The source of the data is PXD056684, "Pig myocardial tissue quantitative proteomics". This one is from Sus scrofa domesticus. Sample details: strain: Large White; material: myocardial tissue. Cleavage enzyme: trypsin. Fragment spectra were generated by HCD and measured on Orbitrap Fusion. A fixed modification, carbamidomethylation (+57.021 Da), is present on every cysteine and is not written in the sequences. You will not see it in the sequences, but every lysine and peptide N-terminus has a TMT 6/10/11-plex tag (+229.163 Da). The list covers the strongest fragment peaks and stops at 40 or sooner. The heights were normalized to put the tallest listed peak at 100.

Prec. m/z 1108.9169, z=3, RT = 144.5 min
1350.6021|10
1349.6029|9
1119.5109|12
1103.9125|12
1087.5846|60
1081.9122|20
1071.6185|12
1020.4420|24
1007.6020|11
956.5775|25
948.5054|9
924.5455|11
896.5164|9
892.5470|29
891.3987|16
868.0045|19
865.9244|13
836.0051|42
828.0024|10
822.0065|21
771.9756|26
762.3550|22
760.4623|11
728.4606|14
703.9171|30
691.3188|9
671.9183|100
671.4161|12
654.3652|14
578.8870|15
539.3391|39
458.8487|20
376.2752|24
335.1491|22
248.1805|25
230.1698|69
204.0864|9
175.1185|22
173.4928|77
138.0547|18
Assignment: KKM(ox)EADLSQLQTEVEEAVQECR
How sure: high
Molecular formula: C131[13C]12H241N34[15N]3O48S2; Calculated monoisotopic mass: 3323.7310 Da; Explained intensity: 36%; Bond coverage: 12 of 21; Measured neutral mass: 3323.729 Da; Order taken from the database: K1-D6, S8-Q9, T12-E13, V18-E20
What each peak is: intact tag at 230.1698, p-CH4SO³⁺ at 1087.5846, b6²⁺ at 703.9171, y8 at 1020.4420, y2 at 335.1491, y6 at 762.3550, y1 at 175.1185, b9²⁺ at 868.0045, y7 at 891.3987, y9 at 1119.5109, b7²⁺ at 760.4623, b10²⁺ at 924.5455, y11+i at 1350.6021, y11 at 1349.6029, y5 at 691.3188